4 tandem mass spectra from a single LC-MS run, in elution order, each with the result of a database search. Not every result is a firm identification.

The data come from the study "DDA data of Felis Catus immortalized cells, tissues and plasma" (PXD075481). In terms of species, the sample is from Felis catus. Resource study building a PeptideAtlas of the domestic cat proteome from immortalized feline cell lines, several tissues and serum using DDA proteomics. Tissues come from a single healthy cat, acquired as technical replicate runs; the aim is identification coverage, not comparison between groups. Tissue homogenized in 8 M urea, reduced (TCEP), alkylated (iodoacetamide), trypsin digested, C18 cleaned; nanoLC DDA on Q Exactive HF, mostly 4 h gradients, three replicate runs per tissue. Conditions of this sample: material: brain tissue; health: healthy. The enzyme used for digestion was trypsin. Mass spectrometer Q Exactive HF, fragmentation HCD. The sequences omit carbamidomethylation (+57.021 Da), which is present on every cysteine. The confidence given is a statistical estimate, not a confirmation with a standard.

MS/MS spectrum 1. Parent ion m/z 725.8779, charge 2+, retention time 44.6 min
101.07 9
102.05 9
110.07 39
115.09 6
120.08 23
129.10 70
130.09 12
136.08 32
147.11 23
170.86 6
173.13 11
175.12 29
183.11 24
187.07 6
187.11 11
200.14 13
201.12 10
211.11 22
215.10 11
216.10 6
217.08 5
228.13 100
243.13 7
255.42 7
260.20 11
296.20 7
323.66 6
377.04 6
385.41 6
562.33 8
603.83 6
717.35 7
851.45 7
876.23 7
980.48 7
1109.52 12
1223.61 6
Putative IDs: no reliable match

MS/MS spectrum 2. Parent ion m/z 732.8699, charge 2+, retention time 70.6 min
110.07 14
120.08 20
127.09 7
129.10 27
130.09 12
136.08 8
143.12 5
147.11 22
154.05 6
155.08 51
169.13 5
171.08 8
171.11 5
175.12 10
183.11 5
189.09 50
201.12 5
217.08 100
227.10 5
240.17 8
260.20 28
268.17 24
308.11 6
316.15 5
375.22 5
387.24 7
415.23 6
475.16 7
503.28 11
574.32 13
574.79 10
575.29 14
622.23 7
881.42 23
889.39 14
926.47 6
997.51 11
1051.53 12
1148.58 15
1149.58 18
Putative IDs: unidentified

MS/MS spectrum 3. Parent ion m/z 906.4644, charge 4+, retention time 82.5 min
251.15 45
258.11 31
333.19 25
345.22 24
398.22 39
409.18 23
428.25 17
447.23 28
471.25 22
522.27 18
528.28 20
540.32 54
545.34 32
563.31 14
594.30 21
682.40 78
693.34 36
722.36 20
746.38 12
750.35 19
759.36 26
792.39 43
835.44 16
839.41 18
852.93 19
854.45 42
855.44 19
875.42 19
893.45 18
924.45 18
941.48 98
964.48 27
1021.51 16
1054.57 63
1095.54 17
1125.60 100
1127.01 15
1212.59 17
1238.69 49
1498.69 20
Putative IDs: no peptide assigned

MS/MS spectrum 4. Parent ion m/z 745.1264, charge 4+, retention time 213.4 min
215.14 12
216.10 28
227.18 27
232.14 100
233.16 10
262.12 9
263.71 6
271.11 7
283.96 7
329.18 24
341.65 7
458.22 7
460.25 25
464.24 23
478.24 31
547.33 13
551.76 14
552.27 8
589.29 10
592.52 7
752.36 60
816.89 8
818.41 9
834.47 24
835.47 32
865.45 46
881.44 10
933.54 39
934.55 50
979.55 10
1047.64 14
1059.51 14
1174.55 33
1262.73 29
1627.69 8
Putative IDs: unidentified
A peptide near this m/z would explain some peaks: VDDKVNFHFILFNNVDGHLYELDGR [z=4] - 232.14 (y2); 458.22 (b4); 460.25 (y4); 752.36 (y6); 865.45 (y7); 1174.55 (y10)